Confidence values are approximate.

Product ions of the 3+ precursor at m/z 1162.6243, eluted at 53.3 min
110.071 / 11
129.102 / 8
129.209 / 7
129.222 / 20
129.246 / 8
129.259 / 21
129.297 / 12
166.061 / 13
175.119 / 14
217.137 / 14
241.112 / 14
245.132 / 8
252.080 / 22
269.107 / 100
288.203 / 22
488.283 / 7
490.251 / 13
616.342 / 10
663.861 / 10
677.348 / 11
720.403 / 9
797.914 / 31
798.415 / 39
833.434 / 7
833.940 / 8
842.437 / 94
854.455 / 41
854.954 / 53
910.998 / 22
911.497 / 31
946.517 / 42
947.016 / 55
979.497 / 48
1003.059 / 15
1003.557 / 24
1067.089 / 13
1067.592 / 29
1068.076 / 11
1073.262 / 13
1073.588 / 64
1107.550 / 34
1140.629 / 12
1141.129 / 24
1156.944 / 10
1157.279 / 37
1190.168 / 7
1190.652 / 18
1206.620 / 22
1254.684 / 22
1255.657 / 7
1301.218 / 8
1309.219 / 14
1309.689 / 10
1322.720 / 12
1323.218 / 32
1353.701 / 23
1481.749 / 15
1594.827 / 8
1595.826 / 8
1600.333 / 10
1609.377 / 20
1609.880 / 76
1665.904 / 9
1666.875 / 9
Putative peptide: MHPAVEQIRQYLQLIALQFVQHPEQAELR
Confidence in the match: 99%
Modifications: none
Formula: C157H249N45O43S
Intensity explained: 77%
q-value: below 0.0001
Taxon: Akkermansia muciniphila
Order taken from the database: M1-H2, P3-Y11, L12-Q13, P23-E24, A26-E27
What each peak is:
immonium H: 110.071
y1: 175.119
a2: 241.112
b2: 269.107
y2: 288.203
y4: 488.283
y8++: 490.251
y5: 616.342
b11++: 677.348
b13++: 797.914
b13++ isotope: 798.415
y14++: 833.434
y14++ isotope: 833.940
y7: 842.437
b14++: 854.455
b14++ isotope: 854.954
b15++: 910.998
b15++ isotope: 911.497
b16++: 946.517
b16++ isotope: 947.016
y8: 979.497
b17++: 1003.059
b17++ isotope: 1003.557
b18++: 1067.089
b18++ isotope: 1067.592
y27+++: 1073.262
y9: 1107.550
b19++: 1140.629
b19++ isotope: 1141.129
precursor-NH3+++: 1156.944
precursor-NH3+++ isotope: 1157.279
b20++: 1190.168
y10: 1206.620
b22++: 1322.720
b22++ isotope: 1323.218
y11: 1353.701
y12: 1481.749
b13: 1594.827
b13 isotope: 1595.826
y27++: 1609.377
y27++ isotope: 1609.880

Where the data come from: The sample originates from Akkermansia muciniphila ATCC BAA-835. The protein sample was treated with trypsin for digestion. How were the spectra acquired? On Orbitrap Exploris 480, using HCD.